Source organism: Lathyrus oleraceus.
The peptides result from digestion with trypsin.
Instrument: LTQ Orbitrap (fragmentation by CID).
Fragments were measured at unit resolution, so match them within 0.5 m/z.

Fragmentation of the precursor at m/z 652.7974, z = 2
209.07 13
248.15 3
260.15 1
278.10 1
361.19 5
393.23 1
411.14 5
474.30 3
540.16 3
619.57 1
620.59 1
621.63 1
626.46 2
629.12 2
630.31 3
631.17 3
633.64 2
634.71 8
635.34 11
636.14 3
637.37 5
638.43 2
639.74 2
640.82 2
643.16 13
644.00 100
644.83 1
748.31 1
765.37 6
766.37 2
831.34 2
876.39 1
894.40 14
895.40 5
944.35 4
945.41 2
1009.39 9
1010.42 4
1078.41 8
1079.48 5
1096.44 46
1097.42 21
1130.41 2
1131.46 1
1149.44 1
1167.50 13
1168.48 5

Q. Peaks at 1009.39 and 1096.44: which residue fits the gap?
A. The observed gap, 87.05, agrees with the residue mass of serine (S), 87.03.

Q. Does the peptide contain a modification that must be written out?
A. No.

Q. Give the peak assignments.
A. 361.19 = y3 +GER; 474.30 = y4 +L; 637.37 = y5 +Y; 765.37 = y6 +Q; 894.40 = y7 +E; 1009.39 = y8 +D; 1096.44 = y9 +S; 1167.50 = y10 +A; 209.07 = b2 +HA; 411.14 = b4 +SD; 540.16 = b5 +E; 831.34 = b7 +QY; 944.35 = b8 +L; 1130.41 = b10 +GE; 876.39 = y7-H2O; 1078.41 = y9-H2O; 278.10 = b3-H2O; 644.00 = precursor-H2O++; 638.43 = y5 13C; 766.37 = y6 13C; 895.40 = y7 13C; 945.41 = b8 13C; 1010.42 = y8 13C; 1097.42 = y9 13C; 1131.46 = b10 13C; 1168.48 = y10 13C

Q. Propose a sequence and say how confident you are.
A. HASDEQYLGER, 0.99

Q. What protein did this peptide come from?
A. Lipoxygenase (loxN3, B7Z177, Pisum sativum), residues 784 to 794; it is shared, with other genes numbering 3.

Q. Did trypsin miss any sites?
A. The peptide contains none.

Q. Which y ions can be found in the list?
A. y3, y4, y5, y6, y7, y8, y9 and y10.